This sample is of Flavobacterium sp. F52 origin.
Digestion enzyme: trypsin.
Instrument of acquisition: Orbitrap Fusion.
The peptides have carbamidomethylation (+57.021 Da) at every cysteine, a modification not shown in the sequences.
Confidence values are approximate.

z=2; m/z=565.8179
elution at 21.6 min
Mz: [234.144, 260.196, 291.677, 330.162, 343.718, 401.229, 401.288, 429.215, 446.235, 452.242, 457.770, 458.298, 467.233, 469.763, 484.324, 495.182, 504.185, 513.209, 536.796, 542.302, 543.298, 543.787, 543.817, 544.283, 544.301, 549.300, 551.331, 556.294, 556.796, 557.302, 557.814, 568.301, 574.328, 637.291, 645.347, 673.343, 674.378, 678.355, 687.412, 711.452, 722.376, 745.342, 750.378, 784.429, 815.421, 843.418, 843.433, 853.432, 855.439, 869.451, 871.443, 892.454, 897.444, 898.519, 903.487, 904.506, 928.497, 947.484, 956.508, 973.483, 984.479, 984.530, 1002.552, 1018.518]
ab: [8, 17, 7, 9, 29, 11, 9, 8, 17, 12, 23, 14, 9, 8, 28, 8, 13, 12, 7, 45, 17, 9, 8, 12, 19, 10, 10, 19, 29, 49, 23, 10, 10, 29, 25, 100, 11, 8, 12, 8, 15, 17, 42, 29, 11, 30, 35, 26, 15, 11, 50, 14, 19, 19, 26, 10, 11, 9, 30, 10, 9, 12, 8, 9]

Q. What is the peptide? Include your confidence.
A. {"RGNTLMPTLK": 0.95}

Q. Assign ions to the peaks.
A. 260.196 is y2, 429.215 is b4, 458.298 is y4, 542.302 is b5, 557.302 is parent-NH3 2+, 645.347 is a6, 673.343 is b6, 853.432 is b8-H2O, 871.443 is b8, 956.508 is y9-H2O, 984.530 is b9
Probably mixed in: RSEYTLFSK, charge 2, m/z 565.79; its peaks: 234.144 is y2, 637.291 is b5, 750.378 is b6, 897.444 is b7, 984.479 is b8